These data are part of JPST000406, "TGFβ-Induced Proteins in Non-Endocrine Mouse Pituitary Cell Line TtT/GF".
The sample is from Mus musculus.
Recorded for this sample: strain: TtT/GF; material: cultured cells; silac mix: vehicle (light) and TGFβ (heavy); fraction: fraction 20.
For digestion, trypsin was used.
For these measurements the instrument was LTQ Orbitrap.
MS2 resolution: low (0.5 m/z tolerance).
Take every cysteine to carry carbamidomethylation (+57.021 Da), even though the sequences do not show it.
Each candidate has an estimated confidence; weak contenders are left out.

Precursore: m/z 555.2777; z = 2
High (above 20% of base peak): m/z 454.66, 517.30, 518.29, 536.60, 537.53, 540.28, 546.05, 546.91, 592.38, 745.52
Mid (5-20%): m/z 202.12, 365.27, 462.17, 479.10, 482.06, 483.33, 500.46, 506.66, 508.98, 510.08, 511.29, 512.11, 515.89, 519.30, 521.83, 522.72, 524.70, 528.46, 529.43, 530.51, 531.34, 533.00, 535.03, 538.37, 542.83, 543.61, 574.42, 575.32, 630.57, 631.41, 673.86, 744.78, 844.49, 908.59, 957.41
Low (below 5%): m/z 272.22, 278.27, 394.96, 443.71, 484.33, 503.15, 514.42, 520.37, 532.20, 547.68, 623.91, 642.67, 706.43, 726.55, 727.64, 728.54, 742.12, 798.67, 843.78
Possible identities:
- SNYNLPMHK(+6)	near certain, 99%
Molecular formula: C42[13C]6H74N14O14S
Precursor error: -2.0 ppm
Backbone bonds with an ion: 5 of 8
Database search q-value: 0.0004
Measured neutral mass: 1108.541 Da
Residues the ladder does not order: S1-N2, P6-H8
What each peak is: b2 202.12, y2-H2O 272.22, b3 365.27, y7^2 454.66, b4-NH3 462.17, b4 479.10, y4 518.29, y4 isotope 519.30, parent-H2O^2 546.05, b5-H2O 574.42, b5-NH3 575.32, b5 592.38, y5 631.41, y6 745.52, y7 908.59, b8 957.41